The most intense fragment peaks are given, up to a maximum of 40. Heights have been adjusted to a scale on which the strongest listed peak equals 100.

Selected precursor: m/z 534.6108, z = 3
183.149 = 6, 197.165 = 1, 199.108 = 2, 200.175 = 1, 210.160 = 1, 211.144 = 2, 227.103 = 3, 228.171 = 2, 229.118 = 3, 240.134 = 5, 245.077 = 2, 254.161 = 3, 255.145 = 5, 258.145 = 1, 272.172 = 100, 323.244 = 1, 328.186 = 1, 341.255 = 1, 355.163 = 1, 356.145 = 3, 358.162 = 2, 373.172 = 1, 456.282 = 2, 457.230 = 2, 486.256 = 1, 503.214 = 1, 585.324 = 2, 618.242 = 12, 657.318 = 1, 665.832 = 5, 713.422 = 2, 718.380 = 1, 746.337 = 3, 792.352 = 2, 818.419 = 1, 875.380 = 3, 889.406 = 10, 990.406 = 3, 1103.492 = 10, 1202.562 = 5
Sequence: KVLDEKPEEFDPR (0.99)
Modified residues: none | Elemental formula: C71H112N18O24 | Explained intensity: 84% | Backbone bonds with an ion: 7 of 12 | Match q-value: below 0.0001 | Protein: fructose-bisphosphate aldolase (fbaA, Q8KDJ7) | Location: 283-295 | Protein's organism: Chlorobaculum tepidum | Order taken from the database: K1-V2, E8-D11, P12-R13
Labelled peaks: internal-PE-CO at 199.108, a2 at 200.175, b2-H2O at 210.160, b2-NH3 at 211.144, internal-PE at 227.103, b2 at 228.171, internal-LD at 229.118, internal-EK-H2O at 240.134, internal-DE at 245.077, y2-H2O at 254.161, y2-NH3 at 255.145, internal-EK at 258.145, y2 at 272.172, b3-H2O at 323.244, internal-VLD at 328.186, b3 at 341.255, internal-DEK-H2O at 355.163, internal-PEE at 356.145, internal-LDE at 358.162, internal-DEK at 373.172, b4 at 456.282, internal-VLDE at 457.230, internal-LDEK at 486.256, internal-PEEF at 503.214, b5 at 585.324, internal-PEEFD at 618.242, b11-NH3++ at 657.318, b11++ at 665.832, b6 at 713.422, y6 at 792.352, y7 at 889.406

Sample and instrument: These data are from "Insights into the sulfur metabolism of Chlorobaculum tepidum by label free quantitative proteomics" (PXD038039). Source organism: Chlorobaculum tepidum TLS. Recorded for this sample: material: whole cell lysate; time: 20 hours post incubation. Digested with trypsin. The technique used to fragment the peptides was HCD.